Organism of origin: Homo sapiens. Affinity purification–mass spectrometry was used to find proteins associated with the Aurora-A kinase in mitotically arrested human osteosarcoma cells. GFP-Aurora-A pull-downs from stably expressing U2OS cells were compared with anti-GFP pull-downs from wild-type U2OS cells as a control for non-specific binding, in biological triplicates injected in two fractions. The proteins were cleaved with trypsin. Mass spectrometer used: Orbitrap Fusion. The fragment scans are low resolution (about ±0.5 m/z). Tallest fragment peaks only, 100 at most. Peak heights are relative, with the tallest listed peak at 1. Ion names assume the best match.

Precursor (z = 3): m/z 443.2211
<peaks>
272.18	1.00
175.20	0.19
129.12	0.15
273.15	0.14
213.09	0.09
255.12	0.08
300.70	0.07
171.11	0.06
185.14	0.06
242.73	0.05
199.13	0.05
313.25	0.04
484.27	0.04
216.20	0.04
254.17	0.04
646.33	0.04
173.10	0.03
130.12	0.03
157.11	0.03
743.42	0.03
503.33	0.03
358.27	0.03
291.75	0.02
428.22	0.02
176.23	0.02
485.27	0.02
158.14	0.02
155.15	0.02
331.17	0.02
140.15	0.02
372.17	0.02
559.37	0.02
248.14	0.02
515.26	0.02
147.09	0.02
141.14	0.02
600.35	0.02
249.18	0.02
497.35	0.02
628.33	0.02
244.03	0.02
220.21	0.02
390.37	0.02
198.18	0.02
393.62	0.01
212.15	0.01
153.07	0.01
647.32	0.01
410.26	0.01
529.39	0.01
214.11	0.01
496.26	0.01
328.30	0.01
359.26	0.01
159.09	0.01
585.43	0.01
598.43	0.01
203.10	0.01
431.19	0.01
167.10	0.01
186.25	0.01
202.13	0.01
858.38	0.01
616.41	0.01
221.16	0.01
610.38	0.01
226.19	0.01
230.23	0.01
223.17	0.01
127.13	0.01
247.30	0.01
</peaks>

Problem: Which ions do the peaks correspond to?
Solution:
175.20  y1
272.18  y2
484.27  y4
242.73  y4 2+
199.13  b2
157.11  y1-H2O
254.17  y2-H2O
255.12  y2-NH3
171.11  a2

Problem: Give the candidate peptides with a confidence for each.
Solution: TPSKDSLDPDPR - confident, 98%

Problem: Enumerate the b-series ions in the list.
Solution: b2.

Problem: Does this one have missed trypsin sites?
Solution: No cut occurred after K4, so the count is 1.

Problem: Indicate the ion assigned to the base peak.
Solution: Ion y2 is the peak at m/z 272.18: the last 2 residues (PR), charge 1+.

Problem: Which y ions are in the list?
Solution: y1, y2 and y4.